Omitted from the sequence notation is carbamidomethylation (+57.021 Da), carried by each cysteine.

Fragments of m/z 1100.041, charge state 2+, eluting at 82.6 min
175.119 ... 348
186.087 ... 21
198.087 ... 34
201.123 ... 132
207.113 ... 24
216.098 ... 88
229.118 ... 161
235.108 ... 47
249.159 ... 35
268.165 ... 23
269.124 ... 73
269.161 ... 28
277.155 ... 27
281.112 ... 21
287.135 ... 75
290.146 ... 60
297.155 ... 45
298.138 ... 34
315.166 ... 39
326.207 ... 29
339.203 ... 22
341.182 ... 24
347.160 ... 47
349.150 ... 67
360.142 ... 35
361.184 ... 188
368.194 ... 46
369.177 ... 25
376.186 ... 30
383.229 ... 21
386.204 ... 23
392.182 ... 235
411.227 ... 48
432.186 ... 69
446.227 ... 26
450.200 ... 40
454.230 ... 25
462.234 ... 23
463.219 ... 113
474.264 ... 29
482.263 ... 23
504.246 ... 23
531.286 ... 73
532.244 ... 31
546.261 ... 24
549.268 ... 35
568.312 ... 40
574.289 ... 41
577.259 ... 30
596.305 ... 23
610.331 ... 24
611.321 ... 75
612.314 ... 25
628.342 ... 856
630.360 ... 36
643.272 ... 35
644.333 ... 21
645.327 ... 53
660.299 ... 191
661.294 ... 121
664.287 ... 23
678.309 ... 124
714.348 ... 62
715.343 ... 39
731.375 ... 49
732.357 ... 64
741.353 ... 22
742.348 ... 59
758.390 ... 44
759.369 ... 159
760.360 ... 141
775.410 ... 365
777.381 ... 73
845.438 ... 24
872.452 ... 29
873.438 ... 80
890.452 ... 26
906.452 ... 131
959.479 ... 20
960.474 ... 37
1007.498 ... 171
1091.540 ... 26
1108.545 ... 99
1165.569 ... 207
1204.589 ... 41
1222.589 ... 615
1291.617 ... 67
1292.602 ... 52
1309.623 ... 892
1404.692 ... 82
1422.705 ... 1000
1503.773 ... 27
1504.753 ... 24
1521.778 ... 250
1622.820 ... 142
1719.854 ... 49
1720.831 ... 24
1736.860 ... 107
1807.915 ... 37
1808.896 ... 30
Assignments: 175.119 = y1, 290.146 = y2, 361.184 = y3, 474.264 = y4, 531.286 = y5, 628.342 = y6, 775.410 = y7, 906.452 = y8, 1007.498 = y9, 1108.545 = y10, 1165.569 = y11, 1222.589 = y12, 1309.623 = y13, 1422.705 = y14, 1521.778 = y15, 1622.820 = y16, 1736.860 = y17, 1807.915 = y18, 229.118 = b2, 392.182 = b3, 463.219 = b4, 577.259 = b5, 678.309 = b6, 777.381 = b7, 1091.540 = b11, 610.331 = y6-H2O, 611.321 = y6-NH3, 758.390 = y7-NH3, 546.261 = y10-NH3++, 1204.589 = y12-H2O, 1291.617 = y13-H2O, 1292.602 = y13-NH3, 1404.692 = y14-H2O, 1503.773 = y15-H2O, 1504.753 = y15-NH3, 660.299 = b6-H2O, 759.369 = b7-H2O, 872.452 = b8-H2O, 873.438 = b8-NH3, 959.479 = b9-H2O, 960.474 = b9-NH3, 201.123 = a2, 549.268 = a5, 186.087 = int(AN), 198.087 = int(NT-H2O), 207.113 = int(YA-CO), 216.098 = int(NT), 235.108 = int(YA), 249.159 = int(LY-CO), 268.165 = int(PGI), 269.124 = int(ANT-H2O), 277.155 = int(LY), 287.135 = int(ANT), 297.155 = int(NTV-H2O), 315.166 = int(NTV), 339.203 = int(PGIA), 349.150 = int(YAN), 386.204 = int(ANTV), 450.200 = int(YANT), 454.230 = int(PGIAD), 462.234 = int(LYAN)
Best hit: DLYANTVLSGGTTMFPGIADR
Assignment confidence: confident
PTMs: none; Elemental formula: C96H151N25O32S; Calculated mass: 2198.0678 Da; Matched intensity: 84%; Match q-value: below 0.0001; Measured neutral mass: 2198.067 Da; Residues whose order the peaks leave open: D1-L2

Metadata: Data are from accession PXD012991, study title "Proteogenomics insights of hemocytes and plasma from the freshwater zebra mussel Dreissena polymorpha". The sample derives from Dreissena polymorpha. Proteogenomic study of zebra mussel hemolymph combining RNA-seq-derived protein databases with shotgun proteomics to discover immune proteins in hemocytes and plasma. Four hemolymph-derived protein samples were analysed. The proteins underwent trypsin digestion. Source instrument: Q Exactive.